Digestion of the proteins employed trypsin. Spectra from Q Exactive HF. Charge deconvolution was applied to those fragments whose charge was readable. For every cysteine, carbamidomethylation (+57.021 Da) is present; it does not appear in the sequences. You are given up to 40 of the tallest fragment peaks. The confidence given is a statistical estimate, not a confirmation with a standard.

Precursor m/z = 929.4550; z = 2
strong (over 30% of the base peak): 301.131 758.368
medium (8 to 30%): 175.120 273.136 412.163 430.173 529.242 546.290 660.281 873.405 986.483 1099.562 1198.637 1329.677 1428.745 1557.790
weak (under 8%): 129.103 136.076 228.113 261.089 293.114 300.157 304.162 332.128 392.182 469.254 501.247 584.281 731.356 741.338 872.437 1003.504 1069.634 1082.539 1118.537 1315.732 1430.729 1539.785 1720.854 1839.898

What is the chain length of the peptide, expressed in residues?
15 residues long.

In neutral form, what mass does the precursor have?
Applying (m/z − 1.00728) × 2 yields 1856.895 Da.

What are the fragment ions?
136.08 -> immonium Y, 175.12 -> y1, 273.14 -> a2, 293.11 -> int(YE), 301.13 -> b2, 304.16 -> y2, 392.18 -> int(YEV), 412.16 -> b3-H2O, 430.17 -> b3, 501.25 -> a4, 529.24 -> b4, 546.29 -> y4, 660.28 -> b5, 741.34 -> b6-H2O, 758.37 -> y6, 872.44 -> b7, 873.41 -> y7, 986.48 -> y8, 1082.54 -> b9-H2O, 1099.56 -> y9, 1198.64 -> y10, 1329.68 -> y11, 1428.75 -> y12, 1539.79 -> y13-H2O, 1557.79 -> y13, 1720.85 -> y14

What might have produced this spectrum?
- HYEVMVILDPDLEER - 99%

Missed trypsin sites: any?
Zero missed sites.

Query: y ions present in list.
y1, y2, y4, y6, y7, y8, y9, y10, y11, y12, y13 and y14.

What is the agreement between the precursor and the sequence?
Taking 929.4562 as the calculated m/z, the error equals -1.3 ppm.